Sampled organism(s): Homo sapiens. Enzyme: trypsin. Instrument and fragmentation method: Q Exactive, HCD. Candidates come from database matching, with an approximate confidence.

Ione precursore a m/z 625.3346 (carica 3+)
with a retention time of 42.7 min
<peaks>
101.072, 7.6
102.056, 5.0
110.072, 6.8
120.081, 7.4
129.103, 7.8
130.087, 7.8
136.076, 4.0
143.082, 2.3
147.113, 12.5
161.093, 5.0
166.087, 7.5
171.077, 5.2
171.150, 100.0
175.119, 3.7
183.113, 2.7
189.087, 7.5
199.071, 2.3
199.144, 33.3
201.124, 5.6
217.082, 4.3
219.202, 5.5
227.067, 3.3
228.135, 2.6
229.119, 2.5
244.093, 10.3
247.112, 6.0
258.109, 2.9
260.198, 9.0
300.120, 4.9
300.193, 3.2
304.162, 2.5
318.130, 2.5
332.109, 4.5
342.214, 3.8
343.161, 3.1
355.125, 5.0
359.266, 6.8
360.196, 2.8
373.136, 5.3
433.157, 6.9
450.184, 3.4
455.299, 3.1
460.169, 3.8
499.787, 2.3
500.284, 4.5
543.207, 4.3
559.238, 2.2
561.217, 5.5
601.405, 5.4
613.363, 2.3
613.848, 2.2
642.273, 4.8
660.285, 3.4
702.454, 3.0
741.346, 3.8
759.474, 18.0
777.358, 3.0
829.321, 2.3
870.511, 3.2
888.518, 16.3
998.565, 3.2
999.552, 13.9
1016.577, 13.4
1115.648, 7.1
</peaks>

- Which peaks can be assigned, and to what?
  - 147.113: y1+ +K
- 260.198: y2+ +L
- 359.266: y3+ +V
- 601.405: y4+ +K(+114.04)
- 702.454: y5+ +T
- 759.474: y6+ +G
- 888.518: y7+ +E
- 1016.577: y8+ +Q
- 1115.648: y9+ +V
- 199.144: b2+ +VV
- 300.193: b3+ +T
- 129.103: y1-H2O+
- 130.087: y1-NH3+
- 870.511: y7-H2O+
- 998.565: y8-H2O+
- 999.552: y8-NH3+
- 499.787: y8-H2O++
- 500.284: y8-NH3++
- 613.848: y10-NH3++
- 741.346: b7-H2O+
- 171.150: a2+
- 161.093: internal TS-CO
- 171.077: internal TS-H2O
- 183.113: internal VT-H2O
- 189.087: internal TS
- 199.071: internal SE-H2O
- 201.124: internal VT
- 217.082: internal SE
- 228.135: internal QV
- 244.093: internal DQ
- 258.109: internal QE
- 300.120: internal TSE-H2O
- 318.130: internal TSE
- 332.109: internal SED
- 342.214: internal K(+114.04)V
- 343.161: internal DQV
- 355.125: internal EDQ-H2O
- 373.136: internal EDQ
- 433.157: internal TSED
- 455.299: internal K(+114.04)VL
- 460.169: internal SEDQ
- 101.072: imm Q
- 102.056: imm E

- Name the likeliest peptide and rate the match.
  VVTSEDQVQEGTK(+114.04)VLK
ID confidence: firm, 99%
Other candidates: none in contention

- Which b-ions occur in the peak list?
  b2 and b3.

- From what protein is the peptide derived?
  Cytoskeleton-associated protein 2 (CKAP2, Q8WWK9), residues 58 to 73.

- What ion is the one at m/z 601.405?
  Peak m/z 601.405 -> y4+: the last 4 residues (KVLK), charge 1+.

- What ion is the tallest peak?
  The peak at m/z 171.150 is the ion a2+, which here means the first 2 residues (VV), charge 1+, minus CO.